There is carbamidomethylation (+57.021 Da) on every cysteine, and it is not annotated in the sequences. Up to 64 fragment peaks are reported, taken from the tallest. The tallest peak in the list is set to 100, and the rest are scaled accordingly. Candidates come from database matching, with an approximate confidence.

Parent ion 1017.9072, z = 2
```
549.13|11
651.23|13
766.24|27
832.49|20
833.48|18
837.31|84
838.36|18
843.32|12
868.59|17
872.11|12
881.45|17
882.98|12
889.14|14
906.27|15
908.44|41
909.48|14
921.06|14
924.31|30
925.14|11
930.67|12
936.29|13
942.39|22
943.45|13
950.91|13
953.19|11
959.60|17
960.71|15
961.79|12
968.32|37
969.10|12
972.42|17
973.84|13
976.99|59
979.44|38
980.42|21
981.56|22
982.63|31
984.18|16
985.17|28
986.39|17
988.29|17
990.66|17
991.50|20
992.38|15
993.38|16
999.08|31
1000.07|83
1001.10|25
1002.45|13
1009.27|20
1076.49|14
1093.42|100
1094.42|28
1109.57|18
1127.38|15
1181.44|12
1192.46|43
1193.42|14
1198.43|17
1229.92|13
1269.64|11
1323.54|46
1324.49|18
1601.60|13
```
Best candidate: SSVCDYMVNAAADDEEMK
Probability correct: 0.99
Elemental formula: C81H127N21O34S3 | Mass error: -0.9 ppm | Cleavages seen: 11 of 17 | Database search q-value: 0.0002 | Measured neutral mass: 2033.800 Da | Residues the ladder does not order: S1-V3, D14-K18
Ions assigned:
```
549.13|11 = b5
651.23|13 = y5
766.24|27 = y6
832.49|20 = ?
833.48|18 = ?
837.31|84 = y7
838.36|18 = y7 isotope
843.32|12 = b7
868.59|17 = ?
872.11|12 = ?
881.45|17 = y15++
882.98|12 = ?
889.14|14 = ?
906.27|15 = ?
908.44|41 = y8
909.48|14 = y8 isotope
921.06|14 = ?
924.31|30 = b8-H2O
925.14|11 = b8-H2O isotope
930.67|12 = ?
936.29|13 = ?
942.39|22 = b8
943.45|13 = b8 isotope
950.91|13 = ?
953.19|11 = ?
959.60|17 = ?
960.71|15 = ?
961.79|12 = ?
968.32|37 = ?
969.10|12 = ?
972.42|17 = ?
973.84|13 = ?
976.99|59 = ?
979.44|38 = y9
980.42|21 = y9 isotope
981.56|22 = ?
982.63|31 = ?
984.18|16 = ?
985.17|28 = ?
986.39|17 = ?
988.29|17 = ?
990.66|17 = ?
991.50|20 = ?
992.38|15 = ?
993.38|16 = ?
999.08|31 = ?
1000.07|83 = ?
1001.10|25 = ?
1002.45|13 = ?
1009.27|20 = ?
1076.49|14 = ?
1093.42|100 = y10
1094.42|28 = y10 isotope
1109.57|18 = ?
1127.38|15 = b10
1181.44|12 = b11-NH3
1192.46|43 = y11
1193.42|14 = y11 isotope
1198.43|17 = b11
1229.92|13 = ?
1269.64|11 = b12
1323.54|46 = y12
1324.49|18 = y12 isotope
1601.60|13 = y14
```

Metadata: The digest was prepared with trypsin. The fragmentation method was CID. The fragment scans are low resolution (about ±0.5 m/z).